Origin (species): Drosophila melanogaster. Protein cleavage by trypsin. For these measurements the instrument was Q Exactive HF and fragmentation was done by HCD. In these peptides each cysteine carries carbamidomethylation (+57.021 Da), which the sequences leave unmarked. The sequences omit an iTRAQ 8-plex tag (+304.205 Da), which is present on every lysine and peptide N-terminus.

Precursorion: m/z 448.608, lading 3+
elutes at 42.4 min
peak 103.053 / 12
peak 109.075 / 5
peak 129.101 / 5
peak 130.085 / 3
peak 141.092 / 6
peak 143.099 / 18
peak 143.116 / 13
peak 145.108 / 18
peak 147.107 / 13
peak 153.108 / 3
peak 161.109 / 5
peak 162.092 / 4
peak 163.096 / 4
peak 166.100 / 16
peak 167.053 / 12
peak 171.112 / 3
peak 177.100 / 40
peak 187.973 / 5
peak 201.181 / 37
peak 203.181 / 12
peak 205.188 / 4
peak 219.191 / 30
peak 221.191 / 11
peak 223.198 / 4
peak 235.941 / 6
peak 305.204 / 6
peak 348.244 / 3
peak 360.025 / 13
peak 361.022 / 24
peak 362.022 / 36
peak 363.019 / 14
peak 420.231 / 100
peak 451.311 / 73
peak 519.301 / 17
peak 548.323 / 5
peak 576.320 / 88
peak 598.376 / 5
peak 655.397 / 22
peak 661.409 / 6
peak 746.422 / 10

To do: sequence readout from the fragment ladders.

The precursor m/z of 448.608 at charge 3+ translates to a neutral mass of 1342.802 Da.

y series, C-terminal residue first, counted from water plus a proton (19.018):
y1 451.311: +432.293 = K(+304.21)
y2 598.376: +147.065 = F
y3 655.397: +57.021 = G
Difference between MH+ and the last y ion: 688.41 = an open gap

b series from the N-terminal end, starting value H+ (1.007):
b1 420.231: +419.224 = D with the terminal +304.21
b2 519.301: +99.070 = V
b3 576.320: +57.019 = G
b5 746.422: +170.102 = a gap that could be A + V, or G + L/I
Delta (MH+ - H2O - last b): 579.38 = a gap that could be F + K(+304.21)

Across the two ladders, b 576.320 to the complement of y 655.397: 113.10 = L/I

So the match is DVGLGFK, and its mass works out to 1342.807 Da. The masses do not tell L from I, so that choice is not read from the ladders.

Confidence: very high
Fragment matches: 420.231 (b1), 576.320 (b3), 451.311 (y1), 655.397 (y3), 519.301 (b2), 143.116 (int(GL-CO)), 746.422 (b5), 548.323 (a3), 598.376 (y2), 171.112 (int(GL))